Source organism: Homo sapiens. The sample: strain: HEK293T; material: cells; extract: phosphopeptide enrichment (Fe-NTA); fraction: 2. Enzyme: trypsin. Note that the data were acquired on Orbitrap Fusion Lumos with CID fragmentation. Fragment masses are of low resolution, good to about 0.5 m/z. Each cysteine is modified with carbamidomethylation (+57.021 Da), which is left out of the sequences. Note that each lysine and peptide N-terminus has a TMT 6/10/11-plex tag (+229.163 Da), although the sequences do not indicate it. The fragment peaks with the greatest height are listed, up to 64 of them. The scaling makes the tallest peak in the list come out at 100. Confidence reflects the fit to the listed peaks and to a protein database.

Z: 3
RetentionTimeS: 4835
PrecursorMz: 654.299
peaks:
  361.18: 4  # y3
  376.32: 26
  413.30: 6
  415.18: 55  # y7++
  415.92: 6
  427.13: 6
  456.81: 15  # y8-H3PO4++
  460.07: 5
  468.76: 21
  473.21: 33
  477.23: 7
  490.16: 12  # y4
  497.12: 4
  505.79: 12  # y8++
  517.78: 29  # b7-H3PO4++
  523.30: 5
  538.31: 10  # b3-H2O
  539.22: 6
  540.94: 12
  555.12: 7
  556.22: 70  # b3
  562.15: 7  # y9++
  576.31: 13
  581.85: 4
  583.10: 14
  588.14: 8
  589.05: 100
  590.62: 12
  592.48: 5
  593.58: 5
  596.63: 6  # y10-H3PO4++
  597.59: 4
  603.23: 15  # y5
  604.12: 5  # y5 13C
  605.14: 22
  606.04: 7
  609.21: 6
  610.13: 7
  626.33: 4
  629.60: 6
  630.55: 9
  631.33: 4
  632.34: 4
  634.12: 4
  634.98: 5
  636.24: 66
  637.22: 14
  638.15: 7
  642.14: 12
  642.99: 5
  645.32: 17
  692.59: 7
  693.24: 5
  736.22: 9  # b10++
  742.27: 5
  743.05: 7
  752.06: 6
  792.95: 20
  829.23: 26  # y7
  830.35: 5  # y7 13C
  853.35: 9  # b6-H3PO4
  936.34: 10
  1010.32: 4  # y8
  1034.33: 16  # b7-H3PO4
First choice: VLNDS(ph)LT(ph)PEIEADR
How sure: 0.99
Next best: n/a
Modifications: phosphorylation on S5 and phosphorylation on T7
Matched intensity: 35%
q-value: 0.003
Protein match: Dachshund homolog 1 (DACH1, Q9UI36)
Precursor neutral mass: 1959.875 Da